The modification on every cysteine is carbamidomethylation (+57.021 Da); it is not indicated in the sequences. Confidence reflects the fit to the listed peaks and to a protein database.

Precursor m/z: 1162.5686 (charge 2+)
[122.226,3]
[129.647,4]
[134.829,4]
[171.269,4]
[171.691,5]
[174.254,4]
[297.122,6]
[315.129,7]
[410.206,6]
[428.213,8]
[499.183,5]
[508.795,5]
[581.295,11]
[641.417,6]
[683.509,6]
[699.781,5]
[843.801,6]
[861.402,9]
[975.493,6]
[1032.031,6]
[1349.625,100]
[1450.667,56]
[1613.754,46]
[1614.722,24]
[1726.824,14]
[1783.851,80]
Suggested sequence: QADLLGLYTPYLDEEEAVER [90%]
Calculated mass: 2323.1220 Da
Precursor mass error: +0.3 ppm
Share of listed intensity explained: 78%
Bond coverage: 8 of 19
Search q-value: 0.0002
Order not fixed by the main ion series: Q1-D3, P10-D13, E14-R20
Fragment annotation:
mz,ion
861.402,y7
1349.625,y11
1450.667,y12
1613.754,y13
1726.824,y14
1783.851,y15
315.129,b3
428.213,b4
297.122,b3-H2O
410.206,b4-H2O
581.295,b6-NH3

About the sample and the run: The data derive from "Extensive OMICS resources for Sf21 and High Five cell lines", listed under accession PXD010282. Organisms in this study: Spodoptera frugiperda and Trichoplusia ni. Sample details: strain: High Five; material: cells; extract: tryptic peptides, high pH reversed-phase prefractionated; method: MaxQuant Andromeda peak list, HCD FTMS. Proteolytic enzyme: trypsin. These are deconvoluted peaks, so an ion of higher charge, the precursor included, can appear at its 1+ m/z.